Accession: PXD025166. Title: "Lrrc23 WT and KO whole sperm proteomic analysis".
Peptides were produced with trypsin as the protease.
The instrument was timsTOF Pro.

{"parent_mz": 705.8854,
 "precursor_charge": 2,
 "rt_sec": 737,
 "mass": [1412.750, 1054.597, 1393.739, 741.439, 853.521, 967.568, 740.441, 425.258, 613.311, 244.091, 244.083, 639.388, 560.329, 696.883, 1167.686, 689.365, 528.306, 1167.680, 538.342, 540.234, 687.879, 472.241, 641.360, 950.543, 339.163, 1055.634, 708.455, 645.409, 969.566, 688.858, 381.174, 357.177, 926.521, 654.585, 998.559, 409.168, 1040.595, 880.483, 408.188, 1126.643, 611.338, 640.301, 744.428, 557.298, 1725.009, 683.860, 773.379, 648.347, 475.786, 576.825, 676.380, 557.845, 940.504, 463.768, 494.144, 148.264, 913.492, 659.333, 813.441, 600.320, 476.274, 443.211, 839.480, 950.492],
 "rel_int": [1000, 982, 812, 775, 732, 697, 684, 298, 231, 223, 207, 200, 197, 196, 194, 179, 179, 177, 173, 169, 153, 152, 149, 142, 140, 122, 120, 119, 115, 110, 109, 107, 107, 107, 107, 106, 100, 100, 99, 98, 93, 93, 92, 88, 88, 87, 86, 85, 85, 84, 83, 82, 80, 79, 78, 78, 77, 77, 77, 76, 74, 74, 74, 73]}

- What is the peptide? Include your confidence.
  ENLSNLTTLHLR
Chance of being right: 0.99
Other contenders: none found

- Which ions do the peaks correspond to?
  425.258 (y3), 538.342 (y4), 639.388 (y5), 740.441 (y6), 853.521 (y7), 967.568 (y8), 1054.597 (y9), 1167.686 (y10), 641.360 (y11 2+), 244.091 (b2), 357.177 (b3), 950.543 (y8-NH3), 339.163 (b3-H2O), 540.234 (b5-H2O), 696.883 (precursor-H2O 2+)

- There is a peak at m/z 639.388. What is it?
  That peak, m/z 639.388, is y5: the last 5 residues (TLHLR), charge 1+.